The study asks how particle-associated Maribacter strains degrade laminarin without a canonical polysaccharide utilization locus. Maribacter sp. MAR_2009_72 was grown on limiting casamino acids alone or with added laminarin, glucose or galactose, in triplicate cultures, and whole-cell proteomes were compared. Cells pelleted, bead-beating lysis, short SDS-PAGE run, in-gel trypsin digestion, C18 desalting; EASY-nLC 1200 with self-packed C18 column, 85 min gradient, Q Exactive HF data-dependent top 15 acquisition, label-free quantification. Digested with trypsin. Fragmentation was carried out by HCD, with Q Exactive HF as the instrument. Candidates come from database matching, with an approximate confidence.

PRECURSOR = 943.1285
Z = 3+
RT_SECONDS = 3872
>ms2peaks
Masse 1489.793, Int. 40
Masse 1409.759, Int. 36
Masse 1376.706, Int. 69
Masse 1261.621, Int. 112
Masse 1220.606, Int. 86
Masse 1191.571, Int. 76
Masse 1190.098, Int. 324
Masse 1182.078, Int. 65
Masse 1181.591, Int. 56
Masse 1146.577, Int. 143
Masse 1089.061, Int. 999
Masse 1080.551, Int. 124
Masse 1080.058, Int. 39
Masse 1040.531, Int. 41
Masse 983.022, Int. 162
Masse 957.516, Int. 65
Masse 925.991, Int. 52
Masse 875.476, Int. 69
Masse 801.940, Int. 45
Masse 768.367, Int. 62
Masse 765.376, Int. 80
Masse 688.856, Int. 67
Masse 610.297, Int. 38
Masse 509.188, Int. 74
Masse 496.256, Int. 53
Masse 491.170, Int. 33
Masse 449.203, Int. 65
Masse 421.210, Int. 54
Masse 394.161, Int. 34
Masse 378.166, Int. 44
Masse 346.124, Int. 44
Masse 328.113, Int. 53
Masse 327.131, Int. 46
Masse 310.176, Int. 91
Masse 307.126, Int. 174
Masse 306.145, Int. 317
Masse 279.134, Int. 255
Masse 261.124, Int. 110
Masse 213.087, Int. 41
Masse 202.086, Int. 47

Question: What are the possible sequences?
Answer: AAYE[Methyl]SDPDNTFLIRPNLQGTNWYK 90%

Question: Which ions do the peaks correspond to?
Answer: int DP (213.087) | int YE[Methyl]-CO (279.134) | b3 (306.145) | int YE[Methyl] (307.126) | y2 (310.176) | int PDN (327.131) | int DPD (328.113) | int E[Methyl]SD (346.124) | int AYE[Methyl] (378.166) | int YE[Methyl]S (394.161) | a4 (421.210) | b4 (449.203) | y3 (496.256) | int YE[Methyl]SD (509.188) | y4 (610.297) | y11++ (688.856) | y6 (768.367) | y13++ (801.940) | y14++ (875.476) | y15++ (925.991) | y16++ (983.022) | y17++ (1040.531) | y18-H2O++ (1080.058) | y18-NH3++ (1080.551) | y18++ (1089.061) | y19++ (1146.577) | y20++ (1190.098) | y10 (1220.606) | y21++ (1261.621) | y11 (1376.706) | y12 (1489.793)

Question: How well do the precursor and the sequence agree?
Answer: Theoretical m/z = 943.1277, thus error = +0.8 ppm.

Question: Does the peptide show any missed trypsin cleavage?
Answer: No, none.

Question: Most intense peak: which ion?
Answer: The peak at m/z 1089.061 is assigned to y18++, which represents the last 18 residues (PDNTFLIRPNLQGTNWYK), charge 2+.

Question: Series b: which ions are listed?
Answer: b3 and b4.